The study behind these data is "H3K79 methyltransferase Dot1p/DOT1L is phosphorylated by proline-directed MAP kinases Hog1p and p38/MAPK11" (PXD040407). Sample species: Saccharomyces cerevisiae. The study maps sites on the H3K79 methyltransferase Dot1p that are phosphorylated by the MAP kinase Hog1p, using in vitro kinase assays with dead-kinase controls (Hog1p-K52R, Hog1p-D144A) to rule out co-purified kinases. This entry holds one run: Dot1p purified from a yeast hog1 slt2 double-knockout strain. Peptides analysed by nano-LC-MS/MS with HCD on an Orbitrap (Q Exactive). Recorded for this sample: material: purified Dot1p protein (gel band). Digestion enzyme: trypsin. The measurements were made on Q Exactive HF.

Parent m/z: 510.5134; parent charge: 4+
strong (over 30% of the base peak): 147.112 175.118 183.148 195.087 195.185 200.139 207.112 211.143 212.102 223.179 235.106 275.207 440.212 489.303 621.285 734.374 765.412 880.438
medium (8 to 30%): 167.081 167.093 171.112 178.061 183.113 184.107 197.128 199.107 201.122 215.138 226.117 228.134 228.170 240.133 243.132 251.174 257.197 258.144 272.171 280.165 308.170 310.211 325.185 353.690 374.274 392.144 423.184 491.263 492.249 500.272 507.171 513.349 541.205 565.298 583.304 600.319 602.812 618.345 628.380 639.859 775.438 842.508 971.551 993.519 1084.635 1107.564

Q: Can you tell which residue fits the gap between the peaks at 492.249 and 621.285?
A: The residue matching the gap of 129.036 is glutamate (E), residue mass 129.043.

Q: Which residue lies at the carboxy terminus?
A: K (lysine).

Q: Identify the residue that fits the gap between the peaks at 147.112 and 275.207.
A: The spacing comes out at 128.095. That corresponds to lysine (K), residue mass 128.095.

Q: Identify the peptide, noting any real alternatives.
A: {"AYKEELTPNLDFEDVKK": 0.99}

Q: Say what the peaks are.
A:
m/z 147.112: y1
m/z 207.112: a2
m/z 880.438: y7
m/z 275.207: y2
m/z 765.412: y6
m/z 489.303: y4
m/z 440.212: int. PNLD
m/z 621.285: b5
m/z 734.374: b6
m/z 235.106: b2
m/z 993.519: y8
m/z 374.274: y3
m/z 392.144: int. DFE
m/z 1107.564: y9
m/z 618.345: y5
m/z 492.249: b4
m/z 602.812: y10^2
m/z 325.185: int. PNL
m/z 500.272: int. KEEL
m/z 507.171: int. DFED
m/z 257.197: y2-18

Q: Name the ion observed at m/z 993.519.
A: Peak m/z 993.519 -> y8: the last 8 residues (LDFEDVKK), charge 1+.

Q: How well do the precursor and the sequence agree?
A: The expected m/z is 510.5137, making the error -0.7 ppm.

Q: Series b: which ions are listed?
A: b2, b4, b5 and b6.

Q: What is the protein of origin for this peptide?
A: Lysophospholipase NTE1 (NTE1, Q04958), residues 797 to 813.